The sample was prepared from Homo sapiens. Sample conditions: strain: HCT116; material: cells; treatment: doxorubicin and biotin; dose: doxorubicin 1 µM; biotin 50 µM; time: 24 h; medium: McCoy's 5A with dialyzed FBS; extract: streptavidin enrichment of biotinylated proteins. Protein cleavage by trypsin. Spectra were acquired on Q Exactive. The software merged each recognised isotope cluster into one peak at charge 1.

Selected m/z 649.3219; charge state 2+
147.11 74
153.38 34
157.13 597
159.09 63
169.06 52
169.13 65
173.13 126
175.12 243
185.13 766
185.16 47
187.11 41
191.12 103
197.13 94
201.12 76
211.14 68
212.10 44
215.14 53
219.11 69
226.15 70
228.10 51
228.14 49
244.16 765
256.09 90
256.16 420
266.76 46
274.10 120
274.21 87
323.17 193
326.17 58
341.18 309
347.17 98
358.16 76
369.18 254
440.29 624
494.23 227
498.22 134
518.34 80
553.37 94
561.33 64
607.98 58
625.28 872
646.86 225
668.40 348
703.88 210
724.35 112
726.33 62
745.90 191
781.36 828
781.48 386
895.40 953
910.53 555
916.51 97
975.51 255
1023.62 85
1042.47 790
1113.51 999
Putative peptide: ALAFNGVMFGDR (very high, 99%)
Modifications: none; Chemical formula: C58H88N16O16S; Bond coverage: 8 of 11; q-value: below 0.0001; Protein: Splicing regulatory glutamine/lysine-rich protein 1 (SREK1, Q8WXA9); Protein's organism: Homo sapiens
Assigned peaks:
147.11 74 none
153.38 34 none
157.13 597 a2
159.09 63 none
169.06 52 none
169.13 65 none
173.13 126 none
175.12 243 y1
185.13 766 b2
185.16 47 none
187.11 41 none
191.12 103 internal AF-CO
197.13 94 none
201.12 76 none
211.14 68 none
212.10 44 none
215.14 53 none
219.11 69 internal AF
226.15 70 none
228.10 51 none
228.14 49 none
244.16 765 none
256.09 90 none
256.16 420 b3
266.76 46 none
274.10 120 none
274.21 87 none
323.17 193 none
326.17 58 none
341.18 309 none
347.17 98 y3
358.16 76 none
369.18 254 none
440.29 624 none
494.23 227 y4
498.22 134 none
518.34 80 none
553.37 94 none
561.33 64 none
607.98 58 none
625.28 872 y5
646.86 225 none
668.40 348 none
703.88 210 none
724.35 112 none
726.33 62 none
745.90 191 none
781.36 828 y7
781.48 386 none
895.40 953 y8
910.53 555 none
916.51 97 none
975.51 255 none
1023.62 85 none
1042.47 790 y9
1113.51 999 y10